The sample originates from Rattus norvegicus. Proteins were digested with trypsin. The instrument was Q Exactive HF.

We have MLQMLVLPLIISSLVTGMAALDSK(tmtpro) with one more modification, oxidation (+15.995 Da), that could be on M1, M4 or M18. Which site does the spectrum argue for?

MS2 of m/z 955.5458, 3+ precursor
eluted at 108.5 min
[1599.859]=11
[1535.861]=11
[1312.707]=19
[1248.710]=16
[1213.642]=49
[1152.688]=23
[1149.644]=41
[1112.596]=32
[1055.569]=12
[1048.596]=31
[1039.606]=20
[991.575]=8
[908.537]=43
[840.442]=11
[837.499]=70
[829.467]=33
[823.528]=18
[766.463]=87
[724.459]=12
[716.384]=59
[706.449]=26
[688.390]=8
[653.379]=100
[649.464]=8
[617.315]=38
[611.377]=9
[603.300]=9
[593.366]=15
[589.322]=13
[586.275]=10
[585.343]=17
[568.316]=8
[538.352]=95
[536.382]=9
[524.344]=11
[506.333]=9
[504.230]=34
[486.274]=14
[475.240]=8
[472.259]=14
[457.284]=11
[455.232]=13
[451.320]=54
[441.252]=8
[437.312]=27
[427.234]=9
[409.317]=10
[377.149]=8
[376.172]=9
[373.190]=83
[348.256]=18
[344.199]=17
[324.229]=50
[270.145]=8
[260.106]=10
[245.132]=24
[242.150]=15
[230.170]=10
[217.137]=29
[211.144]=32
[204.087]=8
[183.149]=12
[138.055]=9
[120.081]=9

Fits M18, not M4: b5 at 617.315, b6 at 716.384 and y9 at 1213.642. Evidence: b3 at 373.190, b6 at 716.384 and y9 at 1213.642. Fits M18. Does not fit M1. Modification site M18, peptide MLQMLVLPLIISSLVTGM(ox)AALDSK(tmtpro).

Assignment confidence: near certain
Identified fragments: int LP-CO at 183.149; int LP at 211.144; a2 at 217.137; int LQ at 242.150; b2 at 245.132; int QM at 260.106; int LPL at 324.229; int MLV at 344.199; b3 at 373.190; int TGM(ox)A at 377.149; int LPLI at 437.312; y1 at 451.320; int MLVL at 457.284; int QMLV at 472.259; int LQML at 486.274; b4 at 504.230; int PLIIS at 524.344; y2 at 538.352; a5 at 589.322; int PLIISS at 611.377; b5 at 617.315; y3 at 653.379; a6 at 688.390; b6 at 716.384; y4 at 766.463; b7 at 829.467; y5 at 837.499; y6 at 908.537; y7-CH4SO at 991.575; b9 at 1039.606; y8-CH4SO at 1048.596; y7 at 1055.569; y8 at 1112.596; y9-CH4SO at 1149.644; b10 at 1152.688; y9 at 1213.642; y10-CH4SO at 1248.710; y10 at 1312.707; y13-CH4SO at 1535.861; y13 at 1599.859